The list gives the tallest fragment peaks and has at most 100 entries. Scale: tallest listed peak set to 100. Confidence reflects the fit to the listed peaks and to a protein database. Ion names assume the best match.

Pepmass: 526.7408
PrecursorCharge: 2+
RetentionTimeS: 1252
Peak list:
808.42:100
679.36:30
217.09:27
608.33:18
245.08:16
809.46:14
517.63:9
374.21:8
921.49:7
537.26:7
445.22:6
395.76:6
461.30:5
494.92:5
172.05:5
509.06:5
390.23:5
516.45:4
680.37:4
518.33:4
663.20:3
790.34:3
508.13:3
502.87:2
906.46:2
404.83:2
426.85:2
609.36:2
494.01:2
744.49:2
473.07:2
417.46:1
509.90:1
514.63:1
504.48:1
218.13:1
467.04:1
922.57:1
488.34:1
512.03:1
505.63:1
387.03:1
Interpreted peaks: 217.09: a(2), 245.08: b(2), 374.21: b(3), 390.23: y(4), 395.76: y(8)-H2O^2, 404.83: y(8)^2, 445.22: b(4), 461.30: y(9)^2, 517.63: prec-H2O^2, 537.26: y(5), 608.33: y(6), 609.36: y(6) M+1, 663.20: b(6), 679.36: y(7), 680.37: y(7) M+1, 790.34: y(8)-H2O, 808.42: y(8), 809.46: y(8) M+1, 906.46: b(9), 921.49: y(9), 922.57: y(9) M+1
Top hit: MIEAAM(ox)GGEK - secure, 99%
Elemental formula: C42H73N11O16S2; Monoisotopic mass: 1051.4678 Da; Mass error: -0.7 ppm; Share of listed intensity explained: 85%; Cleavages seen: 7 of 9; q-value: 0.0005; Order not shown by the fragments: G7-E9

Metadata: Digestion of the proteins employed trypsin. MS instrument: LTQ Orbitrap Velos | fragmentation: CID. Fragment masses are of low resolution, good to about 0.5 m/z.